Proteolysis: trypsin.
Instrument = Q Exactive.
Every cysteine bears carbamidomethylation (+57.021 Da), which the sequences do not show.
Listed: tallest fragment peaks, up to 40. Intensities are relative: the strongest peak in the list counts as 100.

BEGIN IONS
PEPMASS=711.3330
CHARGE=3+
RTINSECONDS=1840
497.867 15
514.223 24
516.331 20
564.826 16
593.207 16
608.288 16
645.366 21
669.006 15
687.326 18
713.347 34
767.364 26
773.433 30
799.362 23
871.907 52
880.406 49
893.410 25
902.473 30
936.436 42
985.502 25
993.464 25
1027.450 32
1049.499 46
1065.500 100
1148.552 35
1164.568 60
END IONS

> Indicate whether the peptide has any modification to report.
Yes. To be listed: oxidation on M2 and dioxidation on M10.

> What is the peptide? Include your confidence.
LM[Oxidation]EYGNMLVM[Dioxidation]EQENVKR
Match probability: 0.90

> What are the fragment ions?
- 516.33: y4
- 645.37: y5
- 773.43: y6
- 902.47: y7
- 1065.50: y8
- 1164.57: y9
- 871.91: y14^2
- 936.44: y15^2
- 1049.50: b9-H2O

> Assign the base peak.
m/z 1065.500 is identified as y8, representing the last 8 residues (MEQENVKR), charge 1+.

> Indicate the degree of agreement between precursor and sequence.
The theoretical m/z is 711.3322, which gives an error of +1.1 ppm.

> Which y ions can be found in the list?
y4, y5, y6, y7, y8, y9, y14 and y15.

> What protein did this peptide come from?
Ribulose bisphosphate carboxylase/oxygenase activase, chloroplastic (RCA, P10896), residues 393 to 409 (shared; other genes: 1).